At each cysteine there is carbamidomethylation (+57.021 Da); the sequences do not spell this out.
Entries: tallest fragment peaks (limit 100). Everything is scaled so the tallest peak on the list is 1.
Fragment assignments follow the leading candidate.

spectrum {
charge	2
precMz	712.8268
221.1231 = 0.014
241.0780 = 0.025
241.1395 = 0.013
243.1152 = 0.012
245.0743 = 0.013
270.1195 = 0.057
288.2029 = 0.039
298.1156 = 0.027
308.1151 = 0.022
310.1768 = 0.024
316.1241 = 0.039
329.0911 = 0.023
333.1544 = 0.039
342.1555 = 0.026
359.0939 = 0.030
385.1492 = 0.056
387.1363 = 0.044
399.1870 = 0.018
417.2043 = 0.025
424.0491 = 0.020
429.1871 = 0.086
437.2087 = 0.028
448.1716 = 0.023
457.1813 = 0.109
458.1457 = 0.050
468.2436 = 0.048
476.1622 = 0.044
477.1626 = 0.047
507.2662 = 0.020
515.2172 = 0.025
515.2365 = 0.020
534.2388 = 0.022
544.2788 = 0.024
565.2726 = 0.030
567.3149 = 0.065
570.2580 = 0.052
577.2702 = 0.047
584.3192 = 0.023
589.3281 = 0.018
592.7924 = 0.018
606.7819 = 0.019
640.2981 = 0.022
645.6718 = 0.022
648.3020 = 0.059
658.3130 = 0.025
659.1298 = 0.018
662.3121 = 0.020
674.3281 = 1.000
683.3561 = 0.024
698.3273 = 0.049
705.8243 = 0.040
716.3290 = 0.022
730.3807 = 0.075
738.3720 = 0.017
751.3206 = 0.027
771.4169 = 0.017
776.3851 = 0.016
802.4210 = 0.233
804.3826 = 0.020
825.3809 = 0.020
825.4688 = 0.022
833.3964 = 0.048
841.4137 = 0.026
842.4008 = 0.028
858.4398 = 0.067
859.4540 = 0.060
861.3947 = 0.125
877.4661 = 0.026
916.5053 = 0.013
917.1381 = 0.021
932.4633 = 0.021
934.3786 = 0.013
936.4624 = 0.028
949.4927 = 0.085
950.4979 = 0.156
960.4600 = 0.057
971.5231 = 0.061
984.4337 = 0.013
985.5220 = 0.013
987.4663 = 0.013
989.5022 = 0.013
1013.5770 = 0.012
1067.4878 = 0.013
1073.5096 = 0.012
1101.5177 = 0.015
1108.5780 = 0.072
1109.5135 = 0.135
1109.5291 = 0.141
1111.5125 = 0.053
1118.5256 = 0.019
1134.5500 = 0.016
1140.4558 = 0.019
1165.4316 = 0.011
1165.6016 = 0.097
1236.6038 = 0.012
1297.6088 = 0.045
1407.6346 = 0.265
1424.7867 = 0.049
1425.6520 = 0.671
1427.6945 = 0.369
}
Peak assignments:
288.2029,y2
577.2702,y4
674.3281,y5
802.4210,y6
949.4927,y7
1109.5291,y8
648.3020,y9(2+)
316.1241,b2
476.1622,b3
751.3206,b5
932.4633,y7-NH3
298.1156,b2-H2O
458.1457,b3-H2O
448.1716,a3
Interpretation: EWCFKPCEIR
Conf.: 0.99
Modifications: only the fixed ones
Mass error: +1.0 ppm
Explained intensity: 30%
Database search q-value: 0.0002
Measured neutral mass: 1423.639 Da

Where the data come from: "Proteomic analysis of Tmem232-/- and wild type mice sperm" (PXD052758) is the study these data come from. Source organism: Mus musculus. Recorded for this sample: material: sperm from caudal epididymis; time: 8 weeks old; multiplexed genotypes: Tmem232 knockout and wild type. Proteolytic enzyme: trypsin. The mass spectrometer used for acquisition was timsTOF Pro. The software merged each recognised isotope cluster into one peak at charge 1.